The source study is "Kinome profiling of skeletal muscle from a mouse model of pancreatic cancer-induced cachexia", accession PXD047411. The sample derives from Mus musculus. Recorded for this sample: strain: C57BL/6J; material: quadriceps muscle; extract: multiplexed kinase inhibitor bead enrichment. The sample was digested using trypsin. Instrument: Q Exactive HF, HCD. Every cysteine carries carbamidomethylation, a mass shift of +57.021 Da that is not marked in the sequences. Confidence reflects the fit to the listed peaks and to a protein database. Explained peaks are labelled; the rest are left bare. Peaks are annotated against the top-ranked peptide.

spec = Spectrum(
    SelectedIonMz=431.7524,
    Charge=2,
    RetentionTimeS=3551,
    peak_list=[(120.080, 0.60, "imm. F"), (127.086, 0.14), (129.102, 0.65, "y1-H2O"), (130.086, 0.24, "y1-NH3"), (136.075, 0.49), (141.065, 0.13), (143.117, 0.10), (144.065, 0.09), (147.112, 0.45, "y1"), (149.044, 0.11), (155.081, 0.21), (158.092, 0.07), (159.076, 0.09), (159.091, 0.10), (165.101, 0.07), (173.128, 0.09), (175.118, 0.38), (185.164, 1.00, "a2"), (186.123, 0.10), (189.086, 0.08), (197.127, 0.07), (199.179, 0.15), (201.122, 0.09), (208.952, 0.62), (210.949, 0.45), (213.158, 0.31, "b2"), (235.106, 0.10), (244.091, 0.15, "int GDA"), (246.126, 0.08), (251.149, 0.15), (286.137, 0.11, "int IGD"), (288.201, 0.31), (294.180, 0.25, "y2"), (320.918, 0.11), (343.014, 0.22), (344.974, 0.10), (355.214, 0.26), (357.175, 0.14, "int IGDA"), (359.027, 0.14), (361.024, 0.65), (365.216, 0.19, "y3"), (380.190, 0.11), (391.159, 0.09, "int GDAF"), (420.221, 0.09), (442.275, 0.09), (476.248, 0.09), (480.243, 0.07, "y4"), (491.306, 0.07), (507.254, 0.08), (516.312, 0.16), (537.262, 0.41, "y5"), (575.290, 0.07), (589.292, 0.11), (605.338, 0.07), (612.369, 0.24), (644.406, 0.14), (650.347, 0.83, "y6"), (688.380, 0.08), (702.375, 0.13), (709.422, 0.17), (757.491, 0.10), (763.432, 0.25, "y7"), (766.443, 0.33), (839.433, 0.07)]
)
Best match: VLIGDAFK - 99%
Mods: none
Calculated mass: 861.4960 Da
Precursor mass error: -6.7 ppm
Explained intensity: 42%
Backbone bonds with an ion: 7 of 7
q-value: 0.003